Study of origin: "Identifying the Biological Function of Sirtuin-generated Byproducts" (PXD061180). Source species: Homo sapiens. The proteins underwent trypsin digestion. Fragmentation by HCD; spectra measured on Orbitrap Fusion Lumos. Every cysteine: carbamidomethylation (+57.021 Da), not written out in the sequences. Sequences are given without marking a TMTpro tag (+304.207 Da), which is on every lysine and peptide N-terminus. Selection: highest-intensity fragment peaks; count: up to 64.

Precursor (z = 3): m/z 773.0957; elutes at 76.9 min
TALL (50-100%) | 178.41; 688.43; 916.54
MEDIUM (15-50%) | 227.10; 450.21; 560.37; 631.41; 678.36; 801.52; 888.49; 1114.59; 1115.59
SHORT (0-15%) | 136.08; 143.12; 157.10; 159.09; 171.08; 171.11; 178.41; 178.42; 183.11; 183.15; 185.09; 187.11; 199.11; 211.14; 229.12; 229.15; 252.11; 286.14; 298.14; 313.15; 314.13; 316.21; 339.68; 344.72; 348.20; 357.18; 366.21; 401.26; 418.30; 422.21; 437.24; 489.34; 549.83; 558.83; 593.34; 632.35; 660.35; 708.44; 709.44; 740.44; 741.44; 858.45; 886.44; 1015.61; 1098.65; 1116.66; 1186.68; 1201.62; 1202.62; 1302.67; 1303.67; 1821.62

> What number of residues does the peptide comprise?
It contains 20 residues.

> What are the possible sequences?
1) IAAAGLDVTSPEPLPTNHPL (confidence 99%)

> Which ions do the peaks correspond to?
internal GL-CO 143.12, internal SP-CO 157.10, internal GL 171.11, internal SP 185.09, internal PT 199.11, y2-H2O 211.14, internal PE 227.10, internal LD 229.12, y2 229.15, internal NH 252.11, internal GLD 286.14, internal PTN 313.15, internal SPE 314.13, y6++ 339.68, y3-H2O 348.20, internal AGLD 357.18, y3 366.21, b1 418.30, internal PEPL 437.24, internal PTNH 450.21, b2 489.34, b3 560.37, b4 631.41, y6-H2O 660.35, y6 678.36, b5 688.43, b6 801.52, y8 888.49, b7 916.54, b8 1015.61, b9-H2O 1098.65, y10 1114.59, y10 isotope 1115.59, b9 1116.66, y11 1201.62, y11 isotope 1202.62, y12 1302.67, y12 isotope 1303.67

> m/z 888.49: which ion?
m/z 888.49, ion y8, the last 8 residues (PLPTNHPL), charge 1+.

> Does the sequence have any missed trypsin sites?
Count: 0.

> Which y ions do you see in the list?
y2, y3, y6, y8, y10, y11 and y12.

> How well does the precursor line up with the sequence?
That is an error of +0.1 ppm, since the calculated m/z is 773.0956.